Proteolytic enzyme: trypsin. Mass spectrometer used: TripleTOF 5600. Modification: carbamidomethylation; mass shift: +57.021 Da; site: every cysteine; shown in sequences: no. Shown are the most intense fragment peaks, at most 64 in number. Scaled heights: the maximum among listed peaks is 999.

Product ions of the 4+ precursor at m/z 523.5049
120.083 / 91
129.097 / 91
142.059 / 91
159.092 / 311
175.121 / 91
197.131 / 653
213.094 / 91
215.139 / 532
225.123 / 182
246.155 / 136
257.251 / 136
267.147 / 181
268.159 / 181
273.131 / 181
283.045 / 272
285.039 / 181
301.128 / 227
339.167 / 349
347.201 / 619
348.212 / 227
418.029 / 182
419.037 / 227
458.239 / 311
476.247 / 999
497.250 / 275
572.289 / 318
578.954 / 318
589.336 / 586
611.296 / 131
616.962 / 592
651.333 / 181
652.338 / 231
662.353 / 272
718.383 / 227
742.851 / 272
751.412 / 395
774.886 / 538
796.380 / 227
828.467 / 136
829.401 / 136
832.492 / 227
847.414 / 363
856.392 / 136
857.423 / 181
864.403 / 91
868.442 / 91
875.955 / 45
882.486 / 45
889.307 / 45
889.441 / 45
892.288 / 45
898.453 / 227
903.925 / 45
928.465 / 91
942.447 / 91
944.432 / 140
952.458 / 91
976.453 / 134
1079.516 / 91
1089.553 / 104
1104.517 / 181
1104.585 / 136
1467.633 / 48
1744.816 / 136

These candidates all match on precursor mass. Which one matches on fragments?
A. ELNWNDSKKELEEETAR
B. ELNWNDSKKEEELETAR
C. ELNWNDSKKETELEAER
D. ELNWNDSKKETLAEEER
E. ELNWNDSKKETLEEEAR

ELNWNDSKKEEELETAR (B). Tally of matched b and y ions: 10 for A, 12 for B, 6 for C, 6 for D and 7 for E.

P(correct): 0.99
Explained peaks:
476.247: y4+
347.201: y3+
616.962: y15+++
589.336: y5+
774.886: y13++
215.139: a2+
847.414: y7+
339.167: b3-H2O+
578.954: y14+++
159.092: imm W
458.239: y4-H2O+
718.383: y6+
225.123: b2-H2O+
651.333: y11-H2O++
246.155: y2+
829.401: y7-H2O+
1744.816: b14+
976.453: y8+
175.121: y1+
864.403: b14-NH3++